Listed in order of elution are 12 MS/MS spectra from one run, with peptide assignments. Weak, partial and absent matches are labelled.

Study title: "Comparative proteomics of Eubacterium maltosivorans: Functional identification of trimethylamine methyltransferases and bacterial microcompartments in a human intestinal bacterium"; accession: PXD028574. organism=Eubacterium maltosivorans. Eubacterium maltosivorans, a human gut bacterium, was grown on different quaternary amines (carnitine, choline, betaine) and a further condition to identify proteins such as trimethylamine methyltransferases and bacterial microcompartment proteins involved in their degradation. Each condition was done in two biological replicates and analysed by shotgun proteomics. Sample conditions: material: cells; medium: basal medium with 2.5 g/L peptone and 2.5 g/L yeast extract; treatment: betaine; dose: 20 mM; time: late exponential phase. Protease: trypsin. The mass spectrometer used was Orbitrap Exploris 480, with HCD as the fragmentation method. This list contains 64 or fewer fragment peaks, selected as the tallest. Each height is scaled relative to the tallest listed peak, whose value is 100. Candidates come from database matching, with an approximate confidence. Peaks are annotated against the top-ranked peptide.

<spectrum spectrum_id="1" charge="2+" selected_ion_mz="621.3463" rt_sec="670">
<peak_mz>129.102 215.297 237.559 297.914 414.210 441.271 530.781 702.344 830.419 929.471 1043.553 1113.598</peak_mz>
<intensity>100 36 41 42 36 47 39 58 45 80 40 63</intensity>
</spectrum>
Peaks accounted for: 702.34 -> y5, 830.42 -> y6, 929.47 -> y7, 1113.60 -> y9, 129.10 -> y1-H2O
ID: KAIVQYYQTK (fairly high)
Elemental formula: C58H92N14O16; Mass error: -2.8 ppm; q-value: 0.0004

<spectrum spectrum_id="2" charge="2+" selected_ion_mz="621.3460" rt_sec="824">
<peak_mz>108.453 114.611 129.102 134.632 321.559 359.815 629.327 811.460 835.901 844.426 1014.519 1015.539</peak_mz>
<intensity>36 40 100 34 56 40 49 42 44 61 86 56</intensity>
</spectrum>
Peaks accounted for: 629.33 -> y5, 844.43 -> y7, 1014.52 -> y9
ID: KVGINTPDELR (fairly high)
Elemental formula: C53H92N16O18; Mass error: -0.1 ppm; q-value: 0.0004

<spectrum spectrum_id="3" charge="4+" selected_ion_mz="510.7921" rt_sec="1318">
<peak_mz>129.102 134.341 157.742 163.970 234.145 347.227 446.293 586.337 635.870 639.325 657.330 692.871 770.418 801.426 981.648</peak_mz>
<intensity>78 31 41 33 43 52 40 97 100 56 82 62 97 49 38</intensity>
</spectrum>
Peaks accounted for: 234.15 -> y2, 347.23 -> y3, 446.29 -> y4, 586.34 -> y11²⁺, 635.87 -> y12²⁺, 657.33 -> b6, 770.42 -> b7, 692.87 -> b13²⁺, 129.10 -> y1-H2O, 639.33 -> b6-H2O
ID: IRDNASLVGTKDNPIVLSK (fairly high)
Elemental formula: C88H154N26O29; Mass error: +0.9 ppm; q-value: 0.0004

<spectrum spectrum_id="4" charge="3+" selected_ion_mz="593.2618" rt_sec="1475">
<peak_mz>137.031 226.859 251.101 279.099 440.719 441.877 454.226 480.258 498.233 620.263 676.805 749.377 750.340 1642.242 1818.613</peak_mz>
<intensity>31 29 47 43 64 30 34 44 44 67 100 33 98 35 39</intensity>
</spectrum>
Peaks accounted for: 440.72 -> y6²⁺, 498.23 -> y7²⁺, 620.26 -> y9²⁺, 676.81 -> y10²⁺, 750.34 -> y11²⁺, 279.10 -> b2, 251.10 -> a2
ID: DYFLEDDYEQERR (fairly high)
Elemental formula: C77H108N20O29; Mass error: +2.5 ppm; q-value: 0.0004

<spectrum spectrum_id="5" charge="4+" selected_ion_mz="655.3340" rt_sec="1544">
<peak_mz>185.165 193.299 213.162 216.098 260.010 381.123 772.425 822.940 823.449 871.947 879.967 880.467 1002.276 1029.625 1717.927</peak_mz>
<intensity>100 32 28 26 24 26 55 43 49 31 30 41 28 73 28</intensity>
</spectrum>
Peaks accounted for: 1029.63 -> y9, 772.43 -> y14²⁺, 822.94 -> y15²⁺, 879.97 -> y16²⁺, 213.16 -> b2, 185.17 -> a2, 216.10 -> TN internal, 823.45 -> y15²⁺+i, 880.47 -> y16²⁺+i
ID: VLTDENSTNTGDNEVGIIDDLKKK (low)

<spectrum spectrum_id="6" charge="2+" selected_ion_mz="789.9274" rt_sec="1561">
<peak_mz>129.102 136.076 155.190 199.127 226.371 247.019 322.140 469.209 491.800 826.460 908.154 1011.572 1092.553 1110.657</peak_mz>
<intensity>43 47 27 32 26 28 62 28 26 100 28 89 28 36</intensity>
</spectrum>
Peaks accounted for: 826.46 -> y7, 1011.57 -> y9, 1110.66 -> y10, 322.14 -> b3, 469.21 -> b4, 136.08 -> imm(Y)
ID: SAYFVGKPNPLMVR (fairly high)
Elemental formula: C73H115N19O18S; Mass error: +0.9 ppm; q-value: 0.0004

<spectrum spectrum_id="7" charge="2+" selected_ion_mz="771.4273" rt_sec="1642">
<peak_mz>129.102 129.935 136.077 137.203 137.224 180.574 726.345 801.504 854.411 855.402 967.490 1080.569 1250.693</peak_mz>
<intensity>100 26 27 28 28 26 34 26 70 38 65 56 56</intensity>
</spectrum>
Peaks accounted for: 726.35 -> y6, 854.41 -> y8, 967.49 -> y9, 1080.57 -> y10, 1250.69 -> y12, 136.08 -> imm(Y)
ID: YKGLILGAPAYYGR (fairly high)
Elemental formula: C74H112N18O18; Mass error: -0.1 ppm; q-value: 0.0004

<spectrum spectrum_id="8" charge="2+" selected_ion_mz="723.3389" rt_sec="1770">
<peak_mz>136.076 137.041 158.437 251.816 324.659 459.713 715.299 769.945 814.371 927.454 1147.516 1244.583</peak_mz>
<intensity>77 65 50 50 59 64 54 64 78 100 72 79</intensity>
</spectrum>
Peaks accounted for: 715.30 -> y5, 814.37 -> y6, 927.45 -> y7, 1244.58 -> y10, 136.08 -> imm(Y)
ID: SNPGYIVDFYDR (fairly high)
Elemental formula: C66H92N16O21; Mass error: +0.7 ppm; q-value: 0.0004

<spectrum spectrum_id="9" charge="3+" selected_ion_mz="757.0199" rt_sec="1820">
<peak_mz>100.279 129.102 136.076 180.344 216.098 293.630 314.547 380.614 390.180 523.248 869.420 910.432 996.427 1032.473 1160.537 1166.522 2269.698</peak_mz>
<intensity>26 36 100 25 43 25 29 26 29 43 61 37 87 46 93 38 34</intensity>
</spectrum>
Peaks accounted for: 523.25 -> y4, 996.43 -> y8, 1166.52 -> y10, 869.42 -> b7, 1032.47 -> b8, 1160.54 -> b10, 129.10 -> y1-H2O, 216.10 -> SQ internal, 136.08 -> imm(Y)
ID: SIRFDYSYAGLSQEEFDNK (fairly high)
Elemental formula: C101H145N25O35; Mass error: +1.9 ppm; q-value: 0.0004

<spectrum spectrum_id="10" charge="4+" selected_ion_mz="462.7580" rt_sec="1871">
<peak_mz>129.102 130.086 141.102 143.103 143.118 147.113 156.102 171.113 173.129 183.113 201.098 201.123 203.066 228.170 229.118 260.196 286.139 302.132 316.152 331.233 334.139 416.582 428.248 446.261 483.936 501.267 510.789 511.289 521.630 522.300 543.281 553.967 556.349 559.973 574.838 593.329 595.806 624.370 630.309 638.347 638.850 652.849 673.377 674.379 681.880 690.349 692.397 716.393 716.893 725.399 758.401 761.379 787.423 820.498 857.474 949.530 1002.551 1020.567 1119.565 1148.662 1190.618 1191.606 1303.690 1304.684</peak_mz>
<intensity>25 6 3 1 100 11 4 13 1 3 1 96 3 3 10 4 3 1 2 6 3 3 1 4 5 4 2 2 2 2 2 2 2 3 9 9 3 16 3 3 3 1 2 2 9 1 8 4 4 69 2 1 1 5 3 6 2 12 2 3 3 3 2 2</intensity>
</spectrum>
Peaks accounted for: 147.11 -> y1, 260.20 -> y2, 331.23 -> y3, 446.26 -> y4, 593.33 -> y5, 692.40 -> y6, 820.50 -> y7, 949.53 -> y8, 1020.57 -> y9, 510.79 -> y9²⁺, 1148.66 -> y10, 574.84 -> y10²⁺, 624.37 -> y11²⁺, 416.58 -> y11³⁺, 681.88 -> y12²⁺, 725.40 -> y13²⁺, 483.94 -> y13³⁺, 521.63 -> y14³⁺, 559.97 -> y15³⁺, 171.11 -> b2, 286.14 -> b3, 129.10 -> y1-H2O, 130.09 -> y1-NH3, 428.25 -> y4-H2O, 674.38 -> y6-H2O, 1002.55 -> y9-H2O, 673.38 -> y12-NH3²⁺, 716.39 -> y13-H2O²⁺, 716.89 -> y13-NH3²⁺, 143.12 -> a2, 173.13 -> IS-CO internal, 183.11 -> IS-H2O internal, 201.12 -> IS internal, 203.07 -> SD internal, 228.17 -> VK internal, 229.12 -> ID internal, 302.13 -> SDV internal, 316.15 -> DIS internal, 334.14 -> FDA internal, 511.29 -> y9²⁺+i
ID: GIDISDVKAEKVFDAIK (high)
Elemental formula: C83H138N20O27; Mass error: -0.6 ppm; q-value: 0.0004

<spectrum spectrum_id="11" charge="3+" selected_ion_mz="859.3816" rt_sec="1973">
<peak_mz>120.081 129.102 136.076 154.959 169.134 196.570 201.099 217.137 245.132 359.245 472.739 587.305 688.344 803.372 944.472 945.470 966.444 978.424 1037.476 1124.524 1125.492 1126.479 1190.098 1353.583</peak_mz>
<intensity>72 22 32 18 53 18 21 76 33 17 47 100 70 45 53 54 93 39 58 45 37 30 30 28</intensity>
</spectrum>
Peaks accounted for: 587.31 -> y5, 688.34 -> y6, 803.37 -> y7, 966.44 -> y8, 1037.48 -> y9, 1124.52 -> y10, 245.13 -> b2, 978.42 -> b9, 1125.49 -> b10, 129.10 -> y1-H2O, 217.14 -> a2, 120.08 -> imm(F), 136.08 -> imm(Y)
ID: LMDTSDVTDFVNNSAYDTPDLDK (fairly high)
Elemental formula: C109H166N26O44S; Mass error: -1.6 ppm; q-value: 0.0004

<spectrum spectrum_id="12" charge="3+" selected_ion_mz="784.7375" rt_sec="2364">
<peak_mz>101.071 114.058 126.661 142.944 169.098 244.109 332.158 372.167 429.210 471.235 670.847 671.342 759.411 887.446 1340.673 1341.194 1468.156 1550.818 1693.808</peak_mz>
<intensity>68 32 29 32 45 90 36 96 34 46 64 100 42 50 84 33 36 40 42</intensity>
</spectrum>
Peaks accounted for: 759.41 -> y6, 887.45 -> y7, 1340.67 -> y11, 670.85 -> y11²⁺, 1550.82 -> y13, 244.11 -> b2, 372.17 -> b3, 471.24 -> b4, 169.10 -> PA internal, 429.21 -> PAYP internal, 101.07 -> imm(Q)
ID: GWQVPAYPLPENLQDDIIQR (fairly high)
Elemental formula: C107H162N28O32; Mass error: -0.1 ppm; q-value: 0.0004